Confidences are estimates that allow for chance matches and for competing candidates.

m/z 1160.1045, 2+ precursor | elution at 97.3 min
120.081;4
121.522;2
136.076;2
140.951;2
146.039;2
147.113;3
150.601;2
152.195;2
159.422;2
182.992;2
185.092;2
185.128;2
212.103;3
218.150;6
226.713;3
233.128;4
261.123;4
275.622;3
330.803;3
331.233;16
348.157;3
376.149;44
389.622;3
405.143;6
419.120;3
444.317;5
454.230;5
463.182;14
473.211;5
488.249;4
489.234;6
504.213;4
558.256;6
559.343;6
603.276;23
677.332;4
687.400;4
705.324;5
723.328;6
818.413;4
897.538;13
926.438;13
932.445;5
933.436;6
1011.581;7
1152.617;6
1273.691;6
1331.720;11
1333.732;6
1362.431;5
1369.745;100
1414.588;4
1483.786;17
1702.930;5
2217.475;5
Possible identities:
1) LFSPYDLNPGGFNPLQDILAK (confidence 99%)
Modified residues: none
Calculated mass: 2318.1947 Da
Precursor error: -0.1 ppm
Intensity explained: 74%
Bonds covered: 11 of 20
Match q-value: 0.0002
Protein match: Alpha/beta hydrolase (THSYN_18360, A0A2K8UAZ0)
Location: 127-147
Protein's organism: Candidatus Thiodictyon
Stretches of unproven order: L1-D6, P9-F12, P14-L15
Annotated peaks:
imm F 120.081
imm Y 136.076
y1 147.113
int SP 185.092
int LA 185.128
int NP 212.103
y2 218.150
int PY-CO 233.128
int PY 261.123
y3 331.233
int SPY 348.157
int PYD 376.149
y4 444.317
int PLQD 454.230
int SPYD 463.182
int PGGFN 473.211
int PYDL 489.234
y5 559.343
int PYDLN 603.276
y6 687.400
b6-H2O 705.324
b6 723.328
b7-H2O 818.413
y8 897.538
b8-H2O 932.445
b8-NH3 933.436
y9 1011.581
y13 1369.745
y14 1483.786

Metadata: Sample from Candidatus Thiodictyon syntrophicum str. Cad16. Sample conditions: strain: Cad16T; genome: GCA_002813775.1; material: cells from in situ dialysis bag culture; medium: autotrophic Pfennig's medium II; setting: Lake Cadagno chemocline, in situ. Digested with trypsin. Measured on Q Exactive (HCD).